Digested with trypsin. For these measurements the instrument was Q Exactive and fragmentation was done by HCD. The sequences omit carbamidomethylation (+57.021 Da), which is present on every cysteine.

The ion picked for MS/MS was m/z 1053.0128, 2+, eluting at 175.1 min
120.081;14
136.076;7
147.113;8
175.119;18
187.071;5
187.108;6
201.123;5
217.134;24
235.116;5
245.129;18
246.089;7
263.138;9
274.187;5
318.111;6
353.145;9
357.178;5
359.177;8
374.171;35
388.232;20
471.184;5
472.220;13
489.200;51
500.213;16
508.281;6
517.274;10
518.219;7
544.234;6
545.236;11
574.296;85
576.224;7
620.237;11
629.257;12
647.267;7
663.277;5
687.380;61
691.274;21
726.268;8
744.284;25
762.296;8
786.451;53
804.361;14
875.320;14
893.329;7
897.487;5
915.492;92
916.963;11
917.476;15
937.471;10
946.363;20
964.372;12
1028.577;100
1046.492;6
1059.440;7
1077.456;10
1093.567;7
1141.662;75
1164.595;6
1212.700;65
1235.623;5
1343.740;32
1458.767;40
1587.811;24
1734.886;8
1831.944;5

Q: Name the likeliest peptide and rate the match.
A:
* EGSPFEDMALLEVLGENVR	0.99

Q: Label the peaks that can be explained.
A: 120.08 = F immonium; 175.12 = y(1); 187.07 = b(2); 217.13 = internal PF-CO; 245.13 = internal PF; 274.19 = y(2); 318.11 = internal DMA; 353.15 = b(4)-H2O; 374.17 = internal PFE; 388.23 = y(3); 489.20 = internal PFED; 500.21 = b(5)-H2O; 517.27 = y(4); 574.30 = y(5); 620.24 = internal PFEDM; 629.26 = b(6)-H2O; 647.27 = b(6); 687.38 = y(6); 691.27 = internal PFEDMA; 744.28 = b(7)-H2O; 762.30 = b(7); 786.45 = y(7); 875.32 = b(8)-H2O; 893.33 = b(8); 897.49 = y(8)-H2O; 915.49 = y(8); 946.36 = b(9)-H2O; 964.37 = b(9); 1028.58 = y(9); 1059.44 = b(10)-H2O; 1077.46 = b(10); 1141.66 = y(10); 1212.70 = y(11); 1343.74 = y(12); 1458.77 = y(13); 1587.81 = y(14); 1734.89 = y(15); 1831.94 = y(16)

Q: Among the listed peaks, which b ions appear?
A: b2, b6, b7, b8, b9 and b10.

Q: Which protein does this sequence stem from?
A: Elongator complex protein 1 (IKBKAP, A0A8V0Y4F4, Gallus gallus), residues 1210 to 1228.

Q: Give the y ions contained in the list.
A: y1, y2, y3, y4, y5, y6, y7, y8, y9, y10, y11, y12, y13, y14, y15 and y16.

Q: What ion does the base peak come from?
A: The signal at m/z 1028.577 is annotated y(9): the last 9 residues (LEVLGENVR), charge 1+.